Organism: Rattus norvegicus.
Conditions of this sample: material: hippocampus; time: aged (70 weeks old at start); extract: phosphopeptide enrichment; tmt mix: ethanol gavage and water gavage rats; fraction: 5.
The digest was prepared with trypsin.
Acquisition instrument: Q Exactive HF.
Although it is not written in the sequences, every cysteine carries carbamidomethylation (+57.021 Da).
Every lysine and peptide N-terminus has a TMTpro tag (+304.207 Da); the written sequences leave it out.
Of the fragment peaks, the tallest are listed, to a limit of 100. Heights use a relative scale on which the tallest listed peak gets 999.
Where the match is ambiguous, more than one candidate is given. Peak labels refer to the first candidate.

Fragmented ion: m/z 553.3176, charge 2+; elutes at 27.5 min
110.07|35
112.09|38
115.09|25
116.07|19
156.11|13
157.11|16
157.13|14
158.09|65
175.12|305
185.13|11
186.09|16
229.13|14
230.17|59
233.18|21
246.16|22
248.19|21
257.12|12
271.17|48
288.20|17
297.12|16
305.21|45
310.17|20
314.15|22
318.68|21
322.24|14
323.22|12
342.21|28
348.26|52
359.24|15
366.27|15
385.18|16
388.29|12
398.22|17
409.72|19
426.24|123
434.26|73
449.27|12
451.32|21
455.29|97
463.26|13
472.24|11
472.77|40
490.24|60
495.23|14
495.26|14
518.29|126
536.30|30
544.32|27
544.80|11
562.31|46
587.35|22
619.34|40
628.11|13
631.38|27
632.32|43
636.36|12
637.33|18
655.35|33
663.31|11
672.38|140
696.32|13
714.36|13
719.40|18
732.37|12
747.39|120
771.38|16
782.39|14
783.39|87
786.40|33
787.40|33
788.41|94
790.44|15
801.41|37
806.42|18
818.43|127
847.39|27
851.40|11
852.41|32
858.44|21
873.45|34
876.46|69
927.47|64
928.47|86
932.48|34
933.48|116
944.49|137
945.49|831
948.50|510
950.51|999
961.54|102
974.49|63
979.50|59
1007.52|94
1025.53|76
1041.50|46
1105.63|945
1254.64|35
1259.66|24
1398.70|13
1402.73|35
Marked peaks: 175.12: y(1), 288.20: y(2), 359.24: y(3), 544.32: y(5), 672.38: y(6), 434.26: b(1), 562.31: b(2), 619.34: b(3), 747.39: b(4), 818.43: b(5), 157.11: y(1)-H2O, 158.09: y(1)-NH3, 271.17: y(2)-NH3, 342.21: y(3)-NH3, 655.35: y(6)-NH3, 801.41: b(5)-NH3, 719.40: a(4), 790.44: a(5), 544.80: prec-NH3²⁺, 1105.63: prec, 112.09: Imm-R-NH3, 305.21: intact tag
Likeliest peptide: EQGQALR
ID confidence: 0.99
Other contenders: -
Molecular formula: C40[13C]7H81N13[15N]2O15
Theoretical neutral mass: 1104.6212 Da
Error: -0.5 ppm
Protein: Excitatory amino acid transporter 1 (Slc1a3, P24942)
Location: 262-268
Protein's organism: Rattus norvegicus
Order not shown by the fragments: none